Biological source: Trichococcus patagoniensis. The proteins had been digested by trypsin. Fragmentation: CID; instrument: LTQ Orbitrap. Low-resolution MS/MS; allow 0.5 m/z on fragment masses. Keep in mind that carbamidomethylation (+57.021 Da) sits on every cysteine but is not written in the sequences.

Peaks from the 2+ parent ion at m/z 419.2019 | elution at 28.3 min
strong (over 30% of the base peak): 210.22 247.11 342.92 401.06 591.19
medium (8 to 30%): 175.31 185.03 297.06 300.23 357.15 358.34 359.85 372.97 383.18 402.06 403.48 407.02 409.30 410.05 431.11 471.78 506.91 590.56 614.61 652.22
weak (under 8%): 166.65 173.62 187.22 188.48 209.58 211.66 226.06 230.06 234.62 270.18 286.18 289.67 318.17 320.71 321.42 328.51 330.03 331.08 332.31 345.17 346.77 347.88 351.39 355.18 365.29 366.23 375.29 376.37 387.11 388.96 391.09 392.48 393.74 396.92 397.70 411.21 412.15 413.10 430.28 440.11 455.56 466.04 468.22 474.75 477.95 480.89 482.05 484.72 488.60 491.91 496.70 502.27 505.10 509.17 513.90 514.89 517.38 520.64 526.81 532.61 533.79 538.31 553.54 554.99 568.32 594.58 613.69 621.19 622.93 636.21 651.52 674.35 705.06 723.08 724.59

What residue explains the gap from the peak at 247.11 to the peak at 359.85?
The gap equals 112.74 and corresponds to leucine or isoleucine (L/I), which has a residue mass of 113.08.

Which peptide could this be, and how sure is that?
AFGMAINN [85%]

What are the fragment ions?
| m/z | ion |
|---|---|
| 591.19 | b6+ |
| 247.11 | y2+ |
| 407.02 | b4+ |
| 410.05 | p-H2O++ |
| 431.11 | y4+ |
| 359.85 | y3+ |

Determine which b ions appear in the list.
b4 and b6.

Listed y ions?
y2, y3 and y4.

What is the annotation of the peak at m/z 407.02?
The signal at m/z 407.02 corresponds to b4+, namely the first 4 residues (AFGM), charge 1+.

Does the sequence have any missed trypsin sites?
No missed sites.